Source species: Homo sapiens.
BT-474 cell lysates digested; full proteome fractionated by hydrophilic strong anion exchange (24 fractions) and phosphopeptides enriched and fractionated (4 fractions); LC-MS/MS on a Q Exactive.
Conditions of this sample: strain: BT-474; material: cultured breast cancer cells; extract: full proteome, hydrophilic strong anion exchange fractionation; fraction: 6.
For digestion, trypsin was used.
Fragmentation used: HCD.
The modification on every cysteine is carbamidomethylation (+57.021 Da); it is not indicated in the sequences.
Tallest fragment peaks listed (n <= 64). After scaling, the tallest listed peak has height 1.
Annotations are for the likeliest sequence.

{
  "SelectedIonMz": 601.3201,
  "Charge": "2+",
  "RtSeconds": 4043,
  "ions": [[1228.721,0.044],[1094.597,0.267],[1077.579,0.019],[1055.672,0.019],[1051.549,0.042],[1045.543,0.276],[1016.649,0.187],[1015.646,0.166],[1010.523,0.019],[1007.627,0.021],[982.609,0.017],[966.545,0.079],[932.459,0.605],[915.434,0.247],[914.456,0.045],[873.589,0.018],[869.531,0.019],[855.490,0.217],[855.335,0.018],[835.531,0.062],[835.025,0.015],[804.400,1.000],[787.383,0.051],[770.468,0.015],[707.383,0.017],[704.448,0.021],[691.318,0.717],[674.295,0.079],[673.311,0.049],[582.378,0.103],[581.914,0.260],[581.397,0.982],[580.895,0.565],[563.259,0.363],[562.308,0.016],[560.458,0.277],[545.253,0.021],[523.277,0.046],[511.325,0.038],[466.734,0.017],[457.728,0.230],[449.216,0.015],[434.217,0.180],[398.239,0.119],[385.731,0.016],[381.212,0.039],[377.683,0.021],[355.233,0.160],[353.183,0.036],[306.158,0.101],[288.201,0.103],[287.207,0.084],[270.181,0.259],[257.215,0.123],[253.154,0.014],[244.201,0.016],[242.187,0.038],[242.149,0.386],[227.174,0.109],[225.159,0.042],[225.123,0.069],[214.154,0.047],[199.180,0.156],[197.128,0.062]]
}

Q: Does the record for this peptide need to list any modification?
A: Yep: carbamylation on the N-terminus.

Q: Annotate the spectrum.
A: 306.158 y2 +MR, 434.217 y3 +Q, 563.259 y4 +E, 691.318 y5 +Q, 804.400 y6 +L, 932.459 y7 +Q, 466.734 y7++, 1045.543 y8 +L, 523.277 y8++, 270.181 b2 +(carb)-LL, 398.239 b3 +Q, 511.325 b4 +L, 545.253 y4-H2O, 673.311 y5-H2O, 674.295 y5-NH3, 787.383 y6-NH3, 914.456 y7-H2O, 915.434 y7-NH3, 457.728 y7-H2O++, 381.212 b3-NH3, 242.187 a2, 214.154 LQ-CO internal, 242.149 LQ internal, 355.233 LQL internal

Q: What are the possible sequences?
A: (carb)-LLQLQEQMR (firm)

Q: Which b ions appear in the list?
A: b2, b3 and b4.

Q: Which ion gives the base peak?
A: m/z 804.400 is assigned as y6, that is, the last 6 residues (LQEQMR), charge 1+.

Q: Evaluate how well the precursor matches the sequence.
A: The calculated m/z comes out at 601.3215, for an error of -2.4 ppm.